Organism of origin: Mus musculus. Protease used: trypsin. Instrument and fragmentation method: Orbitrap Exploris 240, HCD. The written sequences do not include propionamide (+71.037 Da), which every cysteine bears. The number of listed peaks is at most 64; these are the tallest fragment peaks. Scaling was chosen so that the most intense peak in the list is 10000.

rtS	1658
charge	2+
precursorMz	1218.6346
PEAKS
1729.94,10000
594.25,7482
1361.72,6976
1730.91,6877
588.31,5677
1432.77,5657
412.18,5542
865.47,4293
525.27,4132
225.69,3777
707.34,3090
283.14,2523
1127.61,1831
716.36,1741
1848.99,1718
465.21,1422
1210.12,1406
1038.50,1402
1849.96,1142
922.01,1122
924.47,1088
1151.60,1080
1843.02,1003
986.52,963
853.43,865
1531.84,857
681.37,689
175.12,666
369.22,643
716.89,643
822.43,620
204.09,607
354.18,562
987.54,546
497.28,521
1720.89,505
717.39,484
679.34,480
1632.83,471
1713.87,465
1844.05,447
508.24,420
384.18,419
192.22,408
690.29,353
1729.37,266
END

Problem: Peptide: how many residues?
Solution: Number of residues: 23.

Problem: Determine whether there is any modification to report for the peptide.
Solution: Yes. Present: cyclisation to pyroglutamate on the N-terminus.

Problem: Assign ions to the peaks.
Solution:
175.12: y(1)
283.14: int(PGQ)
354.18: int(APGQ)
369.22: int(PTVA)
412.18: int(PGQE)
465.21: b(5)
525.27: int(PGQEL)
588.31: y(5)
594.25: b(6)
679.34: a(7)
681.37: y(12)++
707.34: b(7)
716.36: y(6)
716.89: y(13)++
853.43: y(7)
865.47: y(16)++
922.01: y(17)++
924.47: y(8)
986.52: y(18)++
1038.50: y(9)
1127.61: y(21)++
1151.60: y(10)
1210.12: parent-NH3++
1361.72: y(12)
1432.77: y(13)
1531.84: y(14)
1720.89: b(17)
1729.94: y(16)
1843.02: y(17)
1848.99: b(18)

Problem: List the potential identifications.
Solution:
- [Gln->pyro-Glu]-QAPGQELPTVAPILNAHQPSTQR, near certain

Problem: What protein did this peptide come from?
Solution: Integrin alpha-7 (Itga7, Q61738), residues 649 to 671.

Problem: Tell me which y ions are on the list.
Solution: y1, y5, y6, y7, y8, y9, y10, y12, y13, y14, y16, y17, y18 and y21.

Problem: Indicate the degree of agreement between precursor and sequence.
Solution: From the calculated m/z, 1218.6351, an error of -0.4 ppm follows.

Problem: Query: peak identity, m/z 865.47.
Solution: The signal at m/z 865.47 is annotated y(16)++: the last 16 residues (PTVAPILNAHQPSTQR), charge 2+.